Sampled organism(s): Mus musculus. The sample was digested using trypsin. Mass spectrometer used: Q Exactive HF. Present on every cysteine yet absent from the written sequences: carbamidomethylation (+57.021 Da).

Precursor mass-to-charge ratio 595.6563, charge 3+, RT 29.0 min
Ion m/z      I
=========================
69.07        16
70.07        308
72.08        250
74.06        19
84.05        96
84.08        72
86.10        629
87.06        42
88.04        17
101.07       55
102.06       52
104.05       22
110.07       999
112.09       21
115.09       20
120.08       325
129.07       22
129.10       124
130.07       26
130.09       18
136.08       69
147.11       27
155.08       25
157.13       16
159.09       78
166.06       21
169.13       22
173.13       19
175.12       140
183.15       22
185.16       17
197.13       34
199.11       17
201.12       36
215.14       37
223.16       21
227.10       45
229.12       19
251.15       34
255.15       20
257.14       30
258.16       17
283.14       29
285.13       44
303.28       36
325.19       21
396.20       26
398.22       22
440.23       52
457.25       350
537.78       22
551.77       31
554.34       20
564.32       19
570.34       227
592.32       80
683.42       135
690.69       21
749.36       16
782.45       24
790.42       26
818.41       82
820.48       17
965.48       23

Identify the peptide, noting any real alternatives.
(pyro)-QQRPVPEFHLLPGQR
Confidence: confident, 99%

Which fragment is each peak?
110.07: H immonium
86.10: L/I immonium
457.25: y4
120.08: F immonium
70.07: P immonium
72.08: V immonium
570.34: y5
175.12: y1
683.42: y6
84.05: a1
818.41: b7
592.32: b5
101.07: Q immonium
440.23: y4-17
102.06: E immonium
227.10: int(PE)
285.13: int(FH)
251.15: int(HL)
197.13: int(PV)
551.77: b9^2
257.14: int(FH-28)
283.14: int(PGQ)
396.20: b3
790.42: a7
155.08: int(PG)
965.48: b8
169.13: int(PV-28)
398.22: int(FHL)
112.09: R-17 immonium
223.16: int(HL-28)
564.32: a5
199.11: int(PE-28)
820.48: y7

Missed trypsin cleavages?
Zero.

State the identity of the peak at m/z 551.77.
m/z 551.77 is b9^2: the first 9 residues (QQRPVPEFH), charge 2+.

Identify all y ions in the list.
y1, y4, y5, y6 and y7.